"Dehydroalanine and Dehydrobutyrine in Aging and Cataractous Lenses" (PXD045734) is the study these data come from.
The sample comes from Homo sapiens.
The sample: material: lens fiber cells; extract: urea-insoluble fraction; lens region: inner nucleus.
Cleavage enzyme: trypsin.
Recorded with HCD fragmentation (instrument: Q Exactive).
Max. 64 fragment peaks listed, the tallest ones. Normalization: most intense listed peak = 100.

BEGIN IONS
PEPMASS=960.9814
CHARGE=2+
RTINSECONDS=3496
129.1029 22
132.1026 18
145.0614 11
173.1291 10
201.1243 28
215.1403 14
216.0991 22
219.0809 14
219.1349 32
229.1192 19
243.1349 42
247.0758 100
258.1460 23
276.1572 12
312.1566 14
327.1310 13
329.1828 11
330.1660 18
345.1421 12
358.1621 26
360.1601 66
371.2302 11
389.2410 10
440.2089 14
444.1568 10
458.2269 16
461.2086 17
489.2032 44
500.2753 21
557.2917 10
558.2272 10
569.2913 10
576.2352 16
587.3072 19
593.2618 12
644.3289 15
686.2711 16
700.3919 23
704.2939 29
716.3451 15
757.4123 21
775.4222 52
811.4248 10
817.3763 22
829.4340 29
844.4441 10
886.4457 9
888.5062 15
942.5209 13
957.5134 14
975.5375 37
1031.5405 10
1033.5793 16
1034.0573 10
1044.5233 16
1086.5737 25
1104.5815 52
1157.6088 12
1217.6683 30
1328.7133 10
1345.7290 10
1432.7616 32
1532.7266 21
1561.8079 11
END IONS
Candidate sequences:
- MDLESQIESLKEELGSL (near certain)
PTMs: none
Intensity explained: 77%
Bond coverage: 13 of 16
Protein match: Phakinin (BFSP2, Q13515)
Residues: 221-237
Organism: Homo sapiens
Assignments:
b2 247.0758
b3 360.1601
y7 775.4222
y10 1104.5815
b4 489.2032
int LE 243.1349
y9 975.5375
y13 1432.7616
y2 219.1349
y11 1217.6683
b6 704.2939
y15-NH3 2+ 829.4340
y2-H2O 201.1243
int DLE 358.1621
y10-H2O 1086.5737
y3-H2O 258.1460
int SQ 216.0991
b7 817.3763
y7-H2O 757.4123
y5-H2O 500.2753
b13 1532.7266
int DL 229.1192
y1 132.1026
int LES 330.1660
a4 461.2086
b5 576.2352
int LESQ 458.2269
y8 888.5062
int LE-CO 215.1403
a2 219.0809
int LES-H2O 312.1566
int ESQ-H2O 327.1310
y3 276.1572
int ESQ 345.1421
y14 1561.8079
y4-H2O 371.2302
int SQI 329.1828
int GS 145.0614
b5-H2O 558.2272
y4 389.2410
y12 1345.7290